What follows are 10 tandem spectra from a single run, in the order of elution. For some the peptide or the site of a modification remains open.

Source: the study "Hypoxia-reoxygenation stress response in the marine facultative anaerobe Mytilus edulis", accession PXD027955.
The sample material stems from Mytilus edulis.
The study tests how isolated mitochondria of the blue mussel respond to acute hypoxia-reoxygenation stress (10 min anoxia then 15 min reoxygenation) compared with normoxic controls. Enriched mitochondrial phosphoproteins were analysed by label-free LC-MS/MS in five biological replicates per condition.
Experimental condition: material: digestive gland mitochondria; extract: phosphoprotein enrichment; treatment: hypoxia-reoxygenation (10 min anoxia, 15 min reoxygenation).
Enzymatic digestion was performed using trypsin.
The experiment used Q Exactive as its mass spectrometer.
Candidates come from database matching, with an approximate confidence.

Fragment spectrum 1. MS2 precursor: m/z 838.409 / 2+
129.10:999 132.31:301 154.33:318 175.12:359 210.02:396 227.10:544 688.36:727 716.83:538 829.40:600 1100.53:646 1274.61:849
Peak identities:
* 688.36 = y6
* 1100.53 = b9
* 129.10 = y1-H2O
* 227.10 = b2-NH3
* 829.40 = prec-NH3²⁺
Assignment: KDEEEEVKLNEQGK picked at isotope +1 (0.60)

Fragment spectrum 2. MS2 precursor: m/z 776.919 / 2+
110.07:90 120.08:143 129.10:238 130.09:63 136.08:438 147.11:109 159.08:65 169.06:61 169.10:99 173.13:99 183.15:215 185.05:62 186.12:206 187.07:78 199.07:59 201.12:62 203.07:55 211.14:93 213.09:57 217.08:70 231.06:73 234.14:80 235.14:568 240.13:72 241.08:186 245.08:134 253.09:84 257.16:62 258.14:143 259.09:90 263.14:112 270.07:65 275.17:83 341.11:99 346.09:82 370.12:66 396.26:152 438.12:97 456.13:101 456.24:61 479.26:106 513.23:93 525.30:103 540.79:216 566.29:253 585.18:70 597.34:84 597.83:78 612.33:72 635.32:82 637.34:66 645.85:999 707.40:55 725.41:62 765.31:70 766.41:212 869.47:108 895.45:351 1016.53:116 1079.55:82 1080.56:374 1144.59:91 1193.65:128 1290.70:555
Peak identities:
* 147.11 = y1
* 275.17 = y2
* 479.26 = y4
* 566.29 = y5
* 766.41 = y7
* 895.45 = y8
* 1080.56 = y9
* 540.79 = y9²⁺
* 1193.65 = y10
* 1290.70 = y11
* 645.85 = y11²⁺
* 263.14 = b2
* 129.10 = y1-H2O
* 130.09 = y1-NH3
* 257.16 = y2-H2O
* 258.14 = y2-NH3
* 637.34 = y11-NH3²⁺
* 235.14 = a2
* 173.13 = internal-SI-CO
* 183.15 = internal-PL-CO
* 199.07 = internal-ES-H2O
* 201.12 = internal-SI
* 211.14 = internal-PL
* 217.08 = internal-ES
* 396.26 = internal-PLK(+57.02)
* 525.30 = internal-PLK(+57.02)E
* 612.33 = internal-PLK(+57.02)ES
* 725.41 = internal-PLK(+57.02)ESI
* 120.08 = F immonium
* 136.08 = Y immonium
Assignment: YVPLK(+57.02)ESISGFQK (0.75)

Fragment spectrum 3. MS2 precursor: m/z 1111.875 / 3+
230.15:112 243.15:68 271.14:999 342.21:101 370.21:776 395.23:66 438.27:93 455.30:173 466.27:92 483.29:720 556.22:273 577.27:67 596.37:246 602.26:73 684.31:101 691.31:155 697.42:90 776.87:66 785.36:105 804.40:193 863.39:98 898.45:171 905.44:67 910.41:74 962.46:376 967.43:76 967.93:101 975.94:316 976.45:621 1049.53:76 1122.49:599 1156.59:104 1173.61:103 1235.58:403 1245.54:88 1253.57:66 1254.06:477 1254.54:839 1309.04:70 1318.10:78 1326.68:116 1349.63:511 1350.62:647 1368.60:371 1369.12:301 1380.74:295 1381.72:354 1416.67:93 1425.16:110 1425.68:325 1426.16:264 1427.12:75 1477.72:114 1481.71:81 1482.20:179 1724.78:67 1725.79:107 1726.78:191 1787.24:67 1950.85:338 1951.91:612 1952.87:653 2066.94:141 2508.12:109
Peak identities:
* 577.27 = y4
* 691.31 = y5
* 804.40 = y6
* 905.44 = y7
* 962.46 = y8
* 1122.49 = y9
* 1235.58 = y10
* 1350.62 = y11
* 1725.79 = y14
* 863.39 = y14²⁺
* 976.45 = y16²⁺
* 2066.94 = y17
* 1254.06 = y21²⁺
* 1318.10 = y22²⁺
* 1368.60 = y23²⁺
* 1425.16 = y24²⁺
* 1481.71 = y25²⁺
* 271.14 = b3
* 370.21 = b4
* 483.29 = b5
* 596.37 = b6
* 697.42 = b7
* 1380.74 = b13
* 967.43 = y16-H2O²⁺
* 967.93 = y16-NH3²⁺
* 1245.54 = y21-NH3²⁺
* 1416.67 = y24-NH3²⁺
* 466.27 = b5-NH3
* 243.15 = a3
* 342.21 = a4
* 455.30 = a5
* 230.15 = internal-TK
* 556.22 = internal-PDIDD
* 602.26 = internal-PESC(+57.02)K
* 1482.20 = y25²⁺+i
* 1726.78 = y14+i
Assignment: AAQVLITKPDIDDPESC(+57.02)KN(+0.98)LC(+57.02)GTLNELC(+57.02)R picked at isotope +2 (0.60); alternatively AAQVLITKPDIDDPESC(+57.02)KNLC(+57.02)GTLNELC(+57.02)R picked at isotope +3 (0.30)
Protein match: Delta-1-pyrroline-5-carboxylate synthase (MEDL_37784, A0A8S3T1Z1)

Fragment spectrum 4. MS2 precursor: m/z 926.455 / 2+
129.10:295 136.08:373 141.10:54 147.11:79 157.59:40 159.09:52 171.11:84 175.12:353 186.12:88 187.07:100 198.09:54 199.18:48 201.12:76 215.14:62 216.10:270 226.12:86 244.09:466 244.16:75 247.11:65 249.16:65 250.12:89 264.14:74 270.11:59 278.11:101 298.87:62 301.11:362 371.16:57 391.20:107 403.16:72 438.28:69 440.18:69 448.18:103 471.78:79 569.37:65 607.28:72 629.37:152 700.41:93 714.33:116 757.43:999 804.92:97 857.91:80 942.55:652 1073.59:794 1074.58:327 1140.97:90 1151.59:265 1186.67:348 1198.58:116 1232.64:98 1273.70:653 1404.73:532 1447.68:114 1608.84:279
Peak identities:
* 175.12 = y1
* 629.37 = y6
* 700.41 = y7
* 757.43 = y8
* 942.55 = y9
* 471.78 = y9²⁺
* 1073.59 = y10
* 1186.67 = y11
* 1273.70 = y12
* 1404.73 = y13
* 1608.84 = y15
* 804.92 = y15²⁺
* 244.09 = b2
* 301.11 = b3
* 448.18 = b4
* 216.10 = a2
* 187.07 = internal-EG
* 201.12 = internal-SL
Assignment: NEGFMSLMK(+57.02)GAGANVLR (0.40)

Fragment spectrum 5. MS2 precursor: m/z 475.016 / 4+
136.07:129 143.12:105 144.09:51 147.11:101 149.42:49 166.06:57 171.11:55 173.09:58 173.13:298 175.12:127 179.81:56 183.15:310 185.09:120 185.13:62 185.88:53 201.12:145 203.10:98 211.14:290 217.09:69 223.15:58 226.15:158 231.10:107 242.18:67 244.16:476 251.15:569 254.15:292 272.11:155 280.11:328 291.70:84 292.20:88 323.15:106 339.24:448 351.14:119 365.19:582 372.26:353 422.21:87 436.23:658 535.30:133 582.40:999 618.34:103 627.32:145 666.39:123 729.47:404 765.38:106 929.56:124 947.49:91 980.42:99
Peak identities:
* 147.11 = y1
* 244.16 = y2
* 372.26 = y3
* 582.40 = y5
* 291.70 = y5²⁺
* 729.47 = y6
* 251.15 = b2
* 365.19 = b3
* 436.23 = b4
* 535.30 = b5
* 765.38 = b7
* 226.15 = y2-H2O
* 618.34 = b6-H2O
* 223.15 = a2
* 143.12 = internal-AV-CO
* 171.11 = internal-AV
* 173.13 = internal-VT-CO
* 183.15 = internal-PI-CO
* 201.12 = internal-VT
* 203.10 = internal-TE-CO
* 211.14 = internal-PI
* 231.10 = internal-TE
* 242.18 = internal-IK
* 323.15 = internal-HNA
* 339.24 = internal-PIK
* 422.21 = internal-HNAV
* 292.20 = y5²⁺+i
Assignment: IHNAVTEMASLFPIKPK picked at isotope +1 (0.99)
Intensity explained: 75%
Protein match: GIT2 (MEDL_49878, A0A8S3TUU6)

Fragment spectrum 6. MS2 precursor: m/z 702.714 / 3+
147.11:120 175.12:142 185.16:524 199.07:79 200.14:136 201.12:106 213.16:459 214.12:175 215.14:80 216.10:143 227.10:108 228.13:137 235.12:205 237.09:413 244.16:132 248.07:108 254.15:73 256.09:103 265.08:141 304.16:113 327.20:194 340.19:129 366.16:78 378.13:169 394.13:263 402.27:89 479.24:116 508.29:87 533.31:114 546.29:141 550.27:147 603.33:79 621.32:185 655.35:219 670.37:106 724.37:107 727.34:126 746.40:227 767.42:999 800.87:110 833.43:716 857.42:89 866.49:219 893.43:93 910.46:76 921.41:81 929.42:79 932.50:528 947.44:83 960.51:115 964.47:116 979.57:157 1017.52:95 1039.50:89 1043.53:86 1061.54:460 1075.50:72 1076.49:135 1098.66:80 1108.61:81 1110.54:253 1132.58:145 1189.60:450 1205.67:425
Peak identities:
* 147.11 = y1
* 402.27 = y4
* 533.31 = y5
* 670.37 = y6
* 767.42 = y7
* 866.49 = y8
* 979.57 = y9
* 1108.61 = y10
* 1205.67 = y11
* 603.33 = y11²⁺
* 213.16 = b2
* 200.14 = y2-H2O
* 201.12 = y2-NH3
* 546.29 = y10-NH3²⁺
* 185.16 = a2
* 327.20 = internal-LVN
* 340.19 = internal-PEL
* 366.16 = internal-PHM
* 479.24 = internal-PHML
* 621.32 = internal-PHMLAA
Assignment: VLVNLSC(+57.02)NPELVPHMLAAK picked at isotope +1 (0.95)
Intensity explained: 37%

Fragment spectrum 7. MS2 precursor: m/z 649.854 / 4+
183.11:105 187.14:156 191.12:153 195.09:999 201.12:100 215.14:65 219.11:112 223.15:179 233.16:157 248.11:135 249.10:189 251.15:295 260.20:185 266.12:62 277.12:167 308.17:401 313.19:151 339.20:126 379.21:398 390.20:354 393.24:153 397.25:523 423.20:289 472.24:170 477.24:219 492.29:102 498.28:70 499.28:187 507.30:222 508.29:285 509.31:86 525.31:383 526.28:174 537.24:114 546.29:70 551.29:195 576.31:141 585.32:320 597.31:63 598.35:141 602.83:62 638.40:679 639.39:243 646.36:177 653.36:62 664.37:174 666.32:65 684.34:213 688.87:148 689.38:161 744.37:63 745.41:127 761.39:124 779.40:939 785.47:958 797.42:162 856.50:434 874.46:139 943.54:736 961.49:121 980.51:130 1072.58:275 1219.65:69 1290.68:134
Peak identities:
* 260.20 = y2
* 397.25 = y3
* 525.31 = y4
* 638.40 = y5
* 785.47 = y6
* 393.24 = y6²⁺
* 856.50 = y7
* 943.54 = y8
* 1072.58 = y9
* 1219.65 = y10
* 1290.68 = y11
* 195.09 = b2
* 308.17 = b3
* 423.20 = b4
* 551.29 = b5
* 664.37 = b6
* 779.40 = b7
* 390.20 = b7²⁺
* 546.29 = b10²⁺
* 602.83 = b11²⁺
* 653.36 = b12²⁺
* 688.87 = b13²⁺
* 507.30 = y4-H2O
* 508.29 = y4-NH3
* 646.36 = b6-H2O
* 761.39 = b7-H2O
* 187.14 = internal-IT-CO
* 191.12 = internal-AF-CO
* 215.14 = internal-IT
* 219.11 = internal-AF
* 223.15 = internal-HL-CO
* 251.15 = internal-HL
* 266.12 = internal-QH
* 277.12 = internal-FE
* 313.19 = internal-PSK
* 379.21 = internal-LQH
* 472.24 = internal-DKLD
* 492.29 = internal-LQHI
* 526.28 = internal-FLQH
Assignment: GHLDKLDPSKITAFESAFLQHIK picked at isotope +1 (0.99)
Intensity explained: 76%

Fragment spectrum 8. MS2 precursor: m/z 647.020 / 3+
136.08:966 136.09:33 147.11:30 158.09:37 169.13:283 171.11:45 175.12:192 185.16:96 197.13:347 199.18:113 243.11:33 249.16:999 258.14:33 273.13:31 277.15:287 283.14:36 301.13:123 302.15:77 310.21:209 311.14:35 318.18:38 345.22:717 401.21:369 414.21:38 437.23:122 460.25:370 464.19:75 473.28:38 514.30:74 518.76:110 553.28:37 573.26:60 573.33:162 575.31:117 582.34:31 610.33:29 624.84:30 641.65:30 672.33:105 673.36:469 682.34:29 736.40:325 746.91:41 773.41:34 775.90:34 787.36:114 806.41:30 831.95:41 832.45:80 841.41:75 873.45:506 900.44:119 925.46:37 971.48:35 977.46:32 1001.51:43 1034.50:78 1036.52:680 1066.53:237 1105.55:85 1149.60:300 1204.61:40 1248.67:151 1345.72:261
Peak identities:
* 175.12 = y1
* 345.22 = y3
* 460.25 = y4
* 573.33 = y5
* 736.40 = y6
* 873.45 = y7
* 437.23 = y7²⁺
* 1036.52 = y8
* 518.76 = y8²⁺
* 1149.60 = y9
* 575.31 = y9²⁺
* 1248.67 = y10
* 624.84 = y10²⁺
* 1345.72 = y11
* 673.36 = y11²⁺
* 746.91 = y12²⁺
* 831.95 = y14²⁺
* 277.15 = b2
* 158.09 = y1-NH3
* 249.16 = a2
* 169.13 = internal-PV-CO
* 171.11 = internal-LG
* 197.13 = internal-PV
* 273.13 = internal-YH-CO
* 301.13 = internal-YH
* 302.15 = internal-GFP
* 310.21 = internal-PVI
* 318.18 = internal-LGF
* 414.21 = internal-IYH
* 464.19 = internal-YHY
* 473.28 = internal-PVIY
* 610.33 = internal-PVIYH
* 136.08 = Y immonium
* 832.45 = y14²⁺+i
Assignment: YILGFPVIYHYIN(+0.98)GIR (0.99)
Intensity explained: 80%
Protein match: SDHC (MEDL_22697, A0A8S3RNN9)

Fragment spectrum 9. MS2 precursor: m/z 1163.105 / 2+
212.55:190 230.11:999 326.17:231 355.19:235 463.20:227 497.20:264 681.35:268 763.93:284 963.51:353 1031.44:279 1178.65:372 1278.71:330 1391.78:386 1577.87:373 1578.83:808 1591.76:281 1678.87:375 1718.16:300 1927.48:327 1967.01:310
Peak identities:
* 963.51 = y8
* 1278.71 = y11
* 1391.78 = y12
* 1577.87 = y14
* 1678.87 = y15
* 230.11 = b2
Assignment: TQESSLTGEITTLQQQFTALK picked at isotope +1 (0.90)
Intensity explained: 39%
Protein match: HIP1 (MEDL_4585, A0A8S3PZV9)

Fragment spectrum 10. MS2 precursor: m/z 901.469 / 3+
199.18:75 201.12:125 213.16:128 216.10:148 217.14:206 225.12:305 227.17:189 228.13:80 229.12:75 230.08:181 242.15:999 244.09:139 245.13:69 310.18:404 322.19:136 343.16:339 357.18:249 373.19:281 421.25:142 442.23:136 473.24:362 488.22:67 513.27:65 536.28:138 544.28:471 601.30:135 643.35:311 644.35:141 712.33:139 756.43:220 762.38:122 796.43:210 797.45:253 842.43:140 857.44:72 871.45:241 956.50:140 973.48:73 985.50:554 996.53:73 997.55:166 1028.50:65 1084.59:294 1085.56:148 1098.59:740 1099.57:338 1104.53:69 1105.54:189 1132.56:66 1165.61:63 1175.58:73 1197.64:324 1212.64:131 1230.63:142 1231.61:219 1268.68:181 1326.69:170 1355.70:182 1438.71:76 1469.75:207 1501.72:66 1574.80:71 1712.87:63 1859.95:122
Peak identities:
* 310.18 = y2
* 473.24 = y3
* 544.28 = y4
* 643.35 = y5
* 756.43 = y6
* 871.45 = y7
* 985.50 = y8
* 1098.59 = y9
* 1197.64 = y10
* 1268.68 = y11
* 1355.70 = y12
* 1469.75 = y13
* 1712.87 = y15
* 1859.95 = y16
* 1230.63 = y21²⁺
* 242.15 = b2
* 373.19 = b3
* 842.43 = b7
* 1104.53 = b9
* 973.48 = b17²⁺
* 1099.57 = y19-H2O²⁺
* 225.12 = b2-NH3
* 712.33 = b6-NH3
* 201.12 = internal-DI-CO
* 213.16 = internal-VL
* 216.10 = internal-EN-CO
* 217.14 = internal-ML-CO
* 228.13 = internal-NI
* 229.12 = internal-DI
* 230.08 = internal-ND
* 244.09 = internal-EN
* 245.13 = internal-ML
* 343.16 = internal-LND
* 357.18 = internal-LEN
* 442.23 = internal-VLND
* 488.22 = internal-MLEN
* 1105.54 = b9+i
Assignment: LQMLENIFDKNSAVLNDIVAYYK picked at isotope +1 (0.99)
Intensity explained: 72%